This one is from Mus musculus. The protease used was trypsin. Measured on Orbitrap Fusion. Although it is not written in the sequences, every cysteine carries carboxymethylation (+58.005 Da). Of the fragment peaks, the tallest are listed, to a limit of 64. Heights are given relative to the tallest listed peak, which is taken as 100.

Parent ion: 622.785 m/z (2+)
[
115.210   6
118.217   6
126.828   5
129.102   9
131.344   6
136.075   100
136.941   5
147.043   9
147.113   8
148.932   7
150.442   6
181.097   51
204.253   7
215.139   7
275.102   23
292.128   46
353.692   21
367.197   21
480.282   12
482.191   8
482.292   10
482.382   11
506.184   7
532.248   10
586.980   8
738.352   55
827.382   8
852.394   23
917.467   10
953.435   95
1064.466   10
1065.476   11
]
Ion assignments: 147.113: y1 +K; 367.197: y3 +GY; 480.282: y4 +I; 738.352: y6 +PC; 852.394: y7 +N; 953.435: y8 +T; 292.128: b2 +YQ; 129.102: y1-H2O; 1064.466: y9-NH3; 532.248: y9-H2O 2+; 275.102: b2-NH3; 136.075: imm(Y); 1065.476: y9-NH3 iso1
Proposed peptide: YQTNPCIGYK (confident, 99%)
Theoretical neutral mass: 1243.5543 Da
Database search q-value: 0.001
Protein: Integrin beta-5 (Itgb5, O70309)
Residues: 197-206
Protein's organism: Mus musculus
Order not shown by the fragments: Y1-Q2, P5-C6, G8-Y9